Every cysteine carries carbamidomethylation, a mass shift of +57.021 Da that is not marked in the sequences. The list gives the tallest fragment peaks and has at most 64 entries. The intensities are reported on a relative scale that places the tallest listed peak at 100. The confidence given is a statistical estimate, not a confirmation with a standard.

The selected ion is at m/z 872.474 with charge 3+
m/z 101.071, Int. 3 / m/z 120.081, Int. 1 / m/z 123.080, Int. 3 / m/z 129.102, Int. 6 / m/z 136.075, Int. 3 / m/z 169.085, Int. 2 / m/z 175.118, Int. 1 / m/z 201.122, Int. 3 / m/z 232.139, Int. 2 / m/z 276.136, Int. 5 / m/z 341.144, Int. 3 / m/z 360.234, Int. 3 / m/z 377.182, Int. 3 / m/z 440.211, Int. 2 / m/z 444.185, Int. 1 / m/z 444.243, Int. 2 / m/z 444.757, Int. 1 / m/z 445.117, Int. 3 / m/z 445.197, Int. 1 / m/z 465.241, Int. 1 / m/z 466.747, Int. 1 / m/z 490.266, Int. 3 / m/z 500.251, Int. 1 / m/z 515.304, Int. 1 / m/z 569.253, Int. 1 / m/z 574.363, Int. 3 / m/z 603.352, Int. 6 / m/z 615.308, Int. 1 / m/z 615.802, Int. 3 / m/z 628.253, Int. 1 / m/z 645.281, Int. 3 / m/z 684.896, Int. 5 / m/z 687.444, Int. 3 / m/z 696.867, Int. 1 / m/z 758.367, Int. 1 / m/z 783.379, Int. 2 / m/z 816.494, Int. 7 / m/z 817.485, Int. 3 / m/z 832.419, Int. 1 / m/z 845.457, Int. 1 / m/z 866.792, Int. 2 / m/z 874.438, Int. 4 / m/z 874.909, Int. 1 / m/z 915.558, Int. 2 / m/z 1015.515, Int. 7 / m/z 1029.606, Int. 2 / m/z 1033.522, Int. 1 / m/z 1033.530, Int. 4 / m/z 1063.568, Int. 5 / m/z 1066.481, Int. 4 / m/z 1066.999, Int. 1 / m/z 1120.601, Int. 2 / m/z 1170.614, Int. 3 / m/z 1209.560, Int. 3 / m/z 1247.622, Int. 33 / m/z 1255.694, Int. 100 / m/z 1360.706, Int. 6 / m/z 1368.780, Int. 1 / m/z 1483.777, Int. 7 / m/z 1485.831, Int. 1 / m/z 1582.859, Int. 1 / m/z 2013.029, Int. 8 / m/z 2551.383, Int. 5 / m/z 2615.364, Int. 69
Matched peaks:
y11	1255.694
b11	1247.622
y18	2013.029
y7	816.494
b9-H2O	1015.515
b12	1360.706
b5	603.352
y19++	1063.568
b2	276.136
y12++	684.896
b9	1033.530
y5	574.363
b11-NH3++	615.802
y6	687.444
b3	377.182
PEN internal	341.144
imm(Q)	101.071
y3	360.234
LS internal	201.122
b4	490.266
y2	232.139
PENV internal	440.211
y8	915.558
parent-NH3+++	866.792
y9	1029.606
y1	175.118
y9++	515.304
b11-H2O++	615.308
y12	1368.780
PENVE internal	569.253
y14	1582.859
b8++	466.747
Candidate sequences:
#1 M[Oxidation]KTILSNQTVDIPENVEITLKGR (0.99)
Formula: C112H195N31O38S; Monoisotopic mass: 2614.4000 Da; Intensity explained: 62%; Cleavages seen: 16 of 22; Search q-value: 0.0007; Order not shown by the fragments: M1-K2, S6-Q8, V10-D11, P13-E14, T19-L20

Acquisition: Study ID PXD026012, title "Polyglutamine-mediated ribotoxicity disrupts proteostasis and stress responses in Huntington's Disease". Species in the dataset: Homo sapiens and Mus musculus. The sample: method: HCD, Orbitrap MS/MS peak list (MaxQuant). The proteins had been digested by trypsin. Fragment m/z values are singly charged equivalents where a charge could be assigned, and as recorded otherwise.